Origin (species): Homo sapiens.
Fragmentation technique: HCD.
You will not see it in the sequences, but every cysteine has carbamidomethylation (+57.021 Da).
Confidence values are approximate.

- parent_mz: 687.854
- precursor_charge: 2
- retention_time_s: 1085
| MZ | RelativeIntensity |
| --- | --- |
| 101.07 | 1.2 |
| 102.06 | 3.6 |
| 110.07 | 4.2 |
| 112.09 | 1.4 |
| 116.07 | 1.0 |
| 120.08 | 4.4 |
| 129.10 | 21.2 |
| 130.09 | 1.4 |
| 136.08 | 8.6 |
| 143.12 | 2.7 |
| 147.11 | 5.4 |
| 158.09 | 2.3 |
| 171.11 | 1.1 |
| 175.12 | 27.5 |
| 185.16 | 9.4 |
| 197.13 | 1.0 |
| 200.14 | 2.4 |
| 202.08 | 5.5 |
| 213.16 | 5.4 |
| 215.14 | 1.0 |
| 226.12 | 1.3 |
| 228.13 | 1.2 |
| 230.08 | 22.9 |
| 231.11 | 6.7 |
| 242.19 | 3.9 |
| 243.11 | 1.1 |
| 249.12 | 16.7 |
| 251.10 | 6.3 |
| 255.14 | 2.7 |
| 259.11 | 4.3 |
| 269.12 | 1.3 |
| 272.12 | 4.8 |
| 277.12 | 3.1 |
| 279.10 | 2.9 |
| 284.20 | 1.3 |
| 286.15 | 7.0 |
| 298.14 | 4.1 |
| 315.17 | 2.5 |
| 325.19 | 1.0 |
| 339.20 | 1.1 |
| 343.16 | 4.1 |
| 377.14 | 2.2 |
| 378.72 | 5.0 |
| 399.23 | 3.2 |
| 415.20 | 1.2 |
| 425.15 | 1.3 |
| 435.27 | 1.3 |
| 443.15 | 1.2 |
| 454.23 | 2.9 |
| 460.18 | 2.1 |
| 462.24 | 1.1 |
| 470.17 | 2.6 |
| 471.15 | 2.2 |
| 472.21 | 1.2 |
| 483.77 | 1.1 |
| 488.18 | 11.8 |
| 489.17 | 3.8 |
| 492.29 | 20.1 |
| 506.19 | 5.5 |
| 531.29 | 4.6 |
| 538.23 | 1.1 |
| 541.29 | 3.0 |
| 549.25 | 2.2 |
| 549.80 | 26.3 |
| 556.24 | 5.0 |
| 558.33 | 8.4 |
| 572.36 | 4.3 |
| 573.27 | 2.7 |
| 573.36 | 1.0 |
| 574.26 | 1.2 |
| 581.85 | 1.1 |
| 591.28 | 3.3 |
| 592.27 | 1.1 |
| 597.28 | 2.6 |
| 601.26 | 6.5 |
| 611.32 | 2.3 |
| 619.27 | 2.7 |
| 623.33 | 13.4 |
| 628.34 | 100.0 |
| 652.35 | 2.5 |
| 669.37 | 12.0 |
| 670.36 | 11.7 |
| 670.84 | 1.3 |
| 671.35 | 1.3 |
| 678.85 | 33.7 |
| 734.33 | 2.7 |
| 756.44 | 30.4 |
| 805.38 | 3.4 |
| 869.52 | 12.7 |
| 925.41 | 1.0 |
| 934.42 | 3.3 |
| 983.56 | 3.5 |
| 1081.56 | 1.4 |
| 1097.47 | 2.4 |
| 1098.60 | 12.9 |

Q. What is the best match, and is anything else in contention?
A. EFN[+0.9840]NIKPGAVER
How sure: good

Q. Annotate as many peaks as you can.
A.
a1 102.06
R-NH3 immonium 112.09
F immonium 120.08
internal-AV-CO 143.12
y1-NH3 158.09
internal-AV 171.11
y1 175.12
internal-NI-CO 200.14
internal-N[+0.9840]N-CO 202.08
internal-PGA 226.12
internal-NI 228.13
internal-N[+0.9840]N 230.08
internal-IK 242.19
a2 249.12
b2-H2O 259.11
b2 277.12
y2-H2O 286.15
internal-PGAV 325.19
internal-N[+0.9840]NI 343.16
internal-FN[+0.9840]N 377.14
y7(2+) 378.72
y8(2+) 435.27
internal-PGAVE 454.23
y9-NH3(2+) 483.77
b4-H2O 488.18
y9(2+) 492.29
b4 506.19
y5 531.29
y10(2+) 549.80
a5 591.28
b5-H2O 601.26
y6-NH3 611.32
b5 619.27
y11(2+) 623.33
y6 628.34
p-H2O(2+) 678.85
y7 756.44
y8 869.52
y9 983.56
y10-NH3 1081.56
y10 1098.60

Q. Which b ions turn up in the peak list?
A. b2, b4 and b5.

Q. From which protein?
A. APOBEC1 complementation factor (A1CF, Q9NQ94), residues 250 to 261.

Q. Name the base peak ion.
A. The peak at m/z 628.34 is assigned to y6, which represents the last 6 residues (PGAVER), charge 1+.

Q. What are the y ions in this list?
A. y1, y5, y6, y7, y8, y9, y10 and y11.